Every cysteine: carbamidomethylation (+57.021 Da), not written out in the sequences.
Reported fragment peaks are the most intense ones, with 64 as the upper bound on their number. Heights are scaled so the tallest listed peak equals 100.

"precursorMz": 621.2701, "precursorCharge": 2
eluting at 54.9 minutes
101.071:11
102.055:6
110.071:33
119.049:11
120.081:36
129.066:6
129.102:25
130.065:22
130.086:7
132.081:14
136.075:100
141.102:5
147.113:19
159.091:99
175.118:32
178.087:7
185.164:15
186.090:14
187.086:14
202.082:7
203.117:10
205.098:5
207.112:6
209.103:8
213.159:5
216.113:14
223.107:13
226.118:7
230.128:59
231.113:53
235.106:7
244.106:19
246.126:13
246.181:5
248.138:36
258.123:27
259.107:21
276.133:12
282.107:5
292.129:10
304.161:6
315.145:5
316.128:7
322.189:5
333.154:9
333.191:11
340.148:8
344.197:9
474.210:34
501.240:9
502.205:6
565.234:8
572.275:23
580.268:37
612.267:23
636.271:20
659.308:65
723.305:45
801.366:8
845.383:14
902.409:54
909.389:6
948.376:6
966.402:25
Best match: QFGWSANM[+15.9949]ER
Conf.: very strong, 99%
Mods: oxidation on M8
Monoisotopic mass: 1240.5295 Da
Precursor mass error: -3.1 ppm
Matched intensity: 48%
Protein match: Hsp90 family chaperone (DASC09_009120, A0AAV5QG49)
Measured neutral mass: 1240.526 Da
Residues the ladder does not order: Q1-F2, N7-M8
Ions assigned:
101.071:11 "a1"
102.055:6 "Imm-E"
110.071:33 "unknown"
119.049:11 "unknown"
120.081:36 "Imm-F"
129.066:6 "unknown"
129.102:25 "unknown"
130.065:22 "unknown"
130.086:7 "unknown"
132.081:14 "unknown"
136.075:100 "unknown"
141.102:5 "unknown"
147.113:19 "unknown"
159.091:99 "Imm-W"
175.118:32 "y1"
178.087:7 "unknown"
185.164:15 "unknown"
186.090:14 "unknown"
187.086:14 "unknown"
202.082:7 "unknown"
203.117:10 "unknown"
205.098:5 "unknown"
207.112:6 "unknown"
209.103:8 "unknown"
213.159:5 "unknown"
216.113:14 "unknown"
223.107:13 "unknown"
226.118:7 "unknown"
230.128:59 "unknown"
231.113:53 "unknown"
235.106:7 "unknown"
244.106:19 "unknown"
246.126:13 "unknown"
246.181:5 "unknown"
248.138:36 "a2"
258.123:27 "b2-H2O"
259.107:21 "b2-NH3"
276.133:12 "b2"
282.107:5 "unknown"
292.129:10 "unknown"
304.161:6 "y2"
315.145:5 "b3-H2O"
316.128:7 "b3-NH3"
322.189:5 "unknown"
333.154:9 "b3"
333.191:11 "unknown"
340.148:8 "unknown"
344.197:9 "unknown"
474.210:34 "unknown"
501.240:9 "y4-CH4SO"
502.205:6 "b4-NH3"
565.234:8 "y4"
572.275:23 "y5-CH4SO"
580.268:37 "unknown"
612.267:23 "precursor-H2O^2+"
636.271:20 "y5"
659.308:65 "y6-CH4SO"
723.305:45 "y6"
801.366:8 "unknown"
845.383:14 "y7-CH4SO"
902.409:54 "y8-CH4SO"
909.389:6 "y7"
948.376:6 "unknown"
966.402:25 "y8"

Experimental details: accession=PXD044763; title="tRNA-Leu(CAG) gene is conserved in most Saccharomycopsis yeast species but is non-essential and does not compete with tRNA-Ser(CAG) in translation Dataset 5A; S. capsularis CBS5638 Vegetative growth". The sample is from Saccharomycopsis capsularis. Sample conditions: strain: CBS5638; material: cells; time: 3 days (vegetative growth); medium: YPD agar. enzyme=trypsin. Spectra were recorded on Q Exactive using HCD fragmentation.